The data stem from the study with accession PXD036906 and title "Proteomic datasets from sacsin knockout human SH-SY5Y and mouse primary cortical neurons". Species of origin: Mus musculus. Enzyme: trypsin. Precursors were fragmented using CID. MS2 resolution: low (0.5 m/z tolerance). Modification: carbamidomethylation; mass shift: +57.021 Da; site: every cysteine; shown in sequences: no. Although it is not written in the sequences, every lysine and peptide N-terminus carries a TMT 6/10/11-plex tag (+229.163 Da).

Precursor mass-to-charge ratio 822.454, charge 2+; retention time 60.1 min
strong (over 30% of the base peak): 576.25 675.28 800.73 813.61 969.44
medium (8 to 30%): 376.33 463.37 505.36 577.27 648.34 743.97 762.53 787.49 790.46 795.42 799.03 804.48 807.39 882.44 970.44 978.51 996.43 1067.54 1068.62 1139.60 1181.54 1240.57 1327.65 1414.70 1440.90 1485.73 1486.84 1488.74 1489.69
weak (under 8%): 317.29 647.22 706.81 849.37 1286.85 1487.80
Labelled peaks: y1 376.33 | y2 463.37 | y3 577.27 | y4 648.34 | y5 795.42 | y6 882.44 | y7 969.44 | y8 1068.62 | y9 1139.60 | y10 1240.57 | y11 1327.65 | b1 317.29 | b3 505.36 | b4 576.25 | b5 675.28 | b7 849.37 | b8 996.43 | b9 1067.54 | b10 1181.54 | b8-H2O 978.51 | a5 647.22 | prec-H2O 2+ 813.61 | y7 iso1 970.44
Putative IDs:
- SSTAVSSFANSK - 99%
Share of listed intensity explained: 67%
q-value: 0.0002
Taxon: Mus musculus